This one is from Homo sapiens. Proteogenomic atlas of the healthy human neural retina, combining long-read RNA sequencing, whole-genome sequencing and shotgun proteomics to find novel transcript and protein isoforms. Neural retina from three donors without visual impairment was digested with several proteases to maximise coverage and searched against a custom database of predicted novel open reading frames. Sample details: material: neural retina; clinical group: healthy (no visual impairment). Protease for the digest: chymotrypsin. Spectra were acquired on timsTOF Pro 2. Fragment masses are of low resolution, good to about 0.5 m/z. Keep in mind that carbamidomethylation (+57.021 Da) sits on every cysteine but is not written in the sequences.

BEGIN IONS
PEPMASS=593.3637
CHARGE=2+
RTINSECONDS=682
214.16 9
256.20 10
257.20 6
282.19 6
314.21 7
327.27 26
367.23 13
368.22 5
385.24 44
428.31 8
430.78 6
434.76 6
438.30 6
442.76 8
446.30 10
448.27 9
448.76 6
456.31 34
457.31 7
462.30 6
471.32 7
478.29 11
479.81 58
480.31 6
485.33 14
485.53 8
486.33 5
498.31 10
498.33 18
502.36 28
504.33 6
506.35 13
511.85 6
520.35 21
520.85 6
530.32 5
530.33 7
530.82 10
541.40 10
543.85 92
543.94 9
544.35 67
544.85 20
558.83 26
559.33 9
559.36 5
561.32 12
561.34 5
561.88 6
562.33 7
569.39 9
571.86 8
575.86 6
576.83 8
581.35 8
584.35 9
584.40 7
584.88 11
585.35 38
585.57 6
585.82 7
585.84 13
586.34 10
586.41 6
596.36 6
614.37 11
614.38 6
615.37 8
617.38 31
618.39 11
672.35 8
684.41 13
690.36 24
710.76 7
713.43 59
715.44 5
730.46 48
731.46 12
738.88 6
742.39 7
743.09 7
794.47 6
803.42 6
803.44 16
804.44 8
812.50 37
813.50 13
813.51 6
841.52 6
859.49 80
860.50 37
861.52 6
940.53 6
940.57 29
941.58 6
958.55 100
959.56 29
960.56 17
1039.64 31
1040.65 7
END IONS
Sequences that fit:
* VKVELDKKVQ - 99%
Modifications: none | Theoretical neutral mass: 1184.7129 Da | Explained intensity: 55% | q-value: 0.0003 | Protein match: Neurofilament medium polypeptide (NEFM, P07197) | Location: 216-225 | Organism: Homo sapiens | Neutral mass: 1184.713 Da | Stretches of unproven order: none
What each peak is:
- y8, 958.55
- y9++, 543.85
- y7, 859.49
- y6-NH3, 713.43
- y8++, 479.81
- y6, 730.46
- parent-NH3++, 585.35
- y7 isotope, 860.50
- b7, 812.50
- b4, 456.31
- y5, 617.38
- b9, 1039.64
- b8, 940.57
- y8 isotope, 959.56
- y4, 502.36
- b3, 327.27
- y4-NH3, 485.33
- b6, 684.41
- b7 isotope, 813.50
- y6 isotope, 731.46
- y5 isotope, 618.39
- a5, 541.40
- parent-H2O++, 584.35
- b5, 569.39
- a4, 428.31
- b4 isotope, 457.31
- b9 isotope, 1040.65
- y7-H2O, 841.52
- b4-H2O, 438.30
- b7-H2O, 794.47